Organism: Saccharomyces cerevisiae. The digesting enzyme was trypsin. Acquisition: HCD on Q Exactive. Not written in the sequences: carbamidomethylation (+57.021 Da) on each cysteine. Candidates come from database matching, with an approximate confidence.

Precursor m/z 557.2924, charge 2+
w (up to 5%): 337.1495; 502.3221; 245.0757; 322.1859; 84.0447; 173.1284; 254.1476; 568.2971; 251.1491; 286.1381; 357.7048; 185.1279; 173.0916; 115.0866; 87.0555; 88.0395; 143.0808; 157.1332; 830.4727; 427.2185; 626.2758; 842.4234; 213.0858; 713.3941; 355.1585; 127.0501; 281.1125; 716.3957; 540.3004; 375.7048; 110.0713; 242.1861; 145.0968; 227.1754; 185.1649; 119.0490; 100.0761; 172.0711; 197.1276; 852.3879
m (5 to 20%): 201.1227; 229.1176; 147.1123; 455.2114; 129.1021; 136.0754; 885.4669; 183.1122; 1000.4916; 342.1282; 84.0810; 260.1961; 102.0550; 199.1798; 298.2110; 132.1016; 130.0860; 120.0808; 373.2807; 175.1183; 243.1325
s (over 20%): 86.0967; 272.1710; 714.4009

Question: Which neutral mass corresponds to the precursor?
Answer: Evaluating 2 × (m/z − 1.00728) gives 1112.570 Da.

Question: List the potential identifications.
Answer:
1) IDGNPDELIK, probability 0.99

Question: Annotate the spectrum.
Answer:
E-H2O immonium	84.0447
K-NH3 immonium	84.0810
L/I immonium	86.0967
N immonium	87.0555
D immonium	88.0395
E immonium	102.0550
y1-H2O	129.1021
y1-NH3	130.0860
y1	147.1123
int GN	172.0711
int LI-CO	199.1798
a2	201.1227
int PD	213.0858
int LI	227.1754
b2	229.1176
y2-H2O	242.1861
int EL	243.1325
int DE	245.0757
y2	260.1961
b3	286.1381
int PDE	342.1282
y6 2+	357.7048
y3	373.2807
int PDEL	455.2114
y4	502.3221
int PDELI	568.2971
y6	714.4009
y8	885.4669
y9	1000.4916

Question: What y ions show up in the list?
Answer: y1, y2, y3, y4, y6, y8 and y9.

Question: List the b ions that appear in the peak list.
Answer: b2 and b3.

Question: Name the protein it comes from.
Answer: Proteasome subunit alpha type-6 (PRE5, P40302), residues 182 to 191.